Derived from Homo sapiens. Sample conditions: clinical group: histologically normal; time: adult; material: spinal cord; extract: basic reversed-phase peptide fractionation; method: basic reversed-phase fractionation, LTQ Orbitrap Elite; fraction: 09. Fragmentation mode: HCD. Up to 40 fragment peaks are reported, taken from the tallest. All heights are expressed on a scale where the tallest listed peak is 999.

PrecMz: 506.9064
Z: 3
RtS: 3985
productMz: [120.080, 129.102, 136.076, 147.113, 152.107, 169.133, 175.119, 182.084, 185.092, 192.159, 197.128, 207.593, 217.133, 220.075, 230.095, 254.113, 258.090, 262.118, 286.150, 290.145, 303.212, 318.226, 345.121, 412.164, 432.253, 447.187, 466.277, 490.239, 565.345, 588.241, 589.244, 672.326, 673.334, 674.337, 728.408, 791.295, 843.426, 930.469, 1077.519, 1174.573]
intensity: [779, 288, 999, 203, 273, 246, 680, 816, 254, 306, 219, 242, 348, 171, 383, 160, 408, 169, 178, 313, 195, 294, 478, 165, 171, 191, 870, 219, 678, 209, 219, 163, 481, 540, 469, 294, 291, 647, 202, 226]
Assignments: y1 +R 175.119; y2 +K 303.212; y3 +Y 466.277; y4 +V 565.345; y5 +Y 728.408; y6 +D 843.426; y7 +S 930.469; b2 +PC[+57.0215] 258.090; b3 +S 345.121; b5 +PF 589.244; b7 +SD 791.295; a2 230.095; internal-SP 185.092; internal-PFSD 447.187; immonium F 120.080; immonium Y 136.076
Proposed sequence: PC[+57.0215]SPFSDYVYKR (confident)
Calculated mass: 1517.6973 Da | Error: +0.0 ppm | Matched intensity: 54% | Protein match: Dihydropyrimidinase-related protein 3 (DPYSL3, Q14195) | Protein positions: 470-481 | Organism: Homo sapiens | Measured neutral mass: 1517.697 Da | Order not fixed by the main ion series: P1-C2, P4-F5